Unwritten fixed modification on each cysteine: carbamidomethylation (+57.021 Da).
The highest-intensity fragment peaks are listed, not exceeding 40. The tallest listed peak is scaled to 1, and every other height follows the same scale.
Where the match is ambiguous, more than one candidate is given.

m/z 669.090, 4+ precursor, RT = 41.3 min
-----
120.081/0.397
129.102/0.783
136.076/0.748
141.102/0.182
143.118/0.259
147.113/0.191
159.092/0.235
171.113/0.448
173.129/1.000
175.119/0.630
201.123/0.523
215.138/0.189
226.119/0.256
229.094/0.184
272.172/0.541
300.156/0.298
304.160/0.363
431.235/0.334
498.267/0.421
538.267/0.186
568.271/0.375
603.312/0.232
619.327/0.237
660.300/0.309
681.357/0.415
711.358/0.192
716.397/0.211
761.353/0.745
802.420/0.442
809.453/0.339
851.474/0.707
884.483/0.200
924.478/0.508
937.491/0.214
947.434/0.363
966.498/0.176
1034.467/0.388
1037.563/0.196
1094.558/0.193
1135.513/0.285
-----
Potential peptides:
* FTRVPSGGYSSINNVQDPQKPEPR (0.90)
Modified residues: none | Bond coverage: 8 of 23 | From protein: Endoplasmic reticulum mannosyl-oligosaccharide 1,2-alpha-mannosidase (MAN1B1, Q9UKM7) | Taxon: Homo sapiens | Precursor neutral mass: 2672.331 Da | Residues the ladder does not order: F1-G8, Y9-I12, N13-V15, P18-K20, P21-E22
Peak identities:
| m/z | ion |
|---|---|
| 120.081 | F immonium |
| 136.076 | Y immonium |
| 175.119 | y1 |
| 272.172 | y2 |
| 498.267 | y4 |
| 711.358 | y12++ |
| 802.420 | b8 |
| 851.474 | y7 |
| 966.498 | y8 |
| 1094.558 | y9 |

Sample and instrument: Species of origin: Homo sapiens. Sample conditions: strain: primary human umbilical vein endothelial cells (HUVEC); material: cells; extract: nuclear protein fraction; treatment: untreated control; method: Q Exactive, data-dependent label-free. Cleaved with trypsin. Fragmentation was carried out by HCD.